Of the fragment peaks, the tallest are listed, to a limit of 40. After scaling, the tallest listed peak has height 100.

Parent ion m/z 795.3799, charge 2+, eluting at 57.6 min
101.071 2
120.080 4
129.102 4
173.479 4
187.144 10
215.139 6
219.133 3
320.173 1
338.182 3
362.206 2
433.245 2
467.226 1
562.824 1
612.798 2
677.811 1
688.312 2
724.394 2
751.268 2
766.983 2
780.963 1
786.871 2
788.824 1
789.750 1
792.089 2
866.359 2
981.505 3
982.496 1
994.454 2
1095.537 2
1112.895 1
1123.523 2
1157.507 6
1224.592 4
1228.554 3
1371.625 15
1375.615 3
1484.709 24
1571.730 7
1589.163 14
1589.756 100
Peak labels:
- 101.071: imm. Q
- 120.080: imm. F
- 187.144: a2
- 215.139: b2
- 219.133: y2
- 362.206: b3
- 433.245: b4
- 612.798: b10^2+
- 677.811: b11-NH3^2+
- 688.312: y11^2+
- 724.394: b6
- 786.871: prec-NH3^2+
- 866.359: y7
- 981.505: b8
- 994.454: y8
- 1095.537: b9
- 1157.507: y9
- 1224.592: b10
- 1228.554: y10
- 1371.625: b11
- 1375.615: y11
- 1484.709: b12
- 1589.756: prec
Proposed peptide: TLFAYKQENEM[Oxidation]LS
Certainty: 99%
Chemical formula: C70H108N16O24S
Mass error: +0.6 ppm
Explained intensity: 80%
Cleavages seen: 10 of 12
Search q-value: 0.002
Residues whose order the peaks leave open: T1-L2, Q7-E8

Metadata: Sample from Homo sapiens. The sample: run type: fraction series; strain: SK-N-MC expressing HLA-A*02:01; material: cells; health: Ewing sarcoma; treatment: untreated; extract: HLA class I peptides (bb7.2 immunoprecipitation); fraction: 2. No protease was used to prepare these peptides. For these measurements the instrument was Orbitrap Fusion.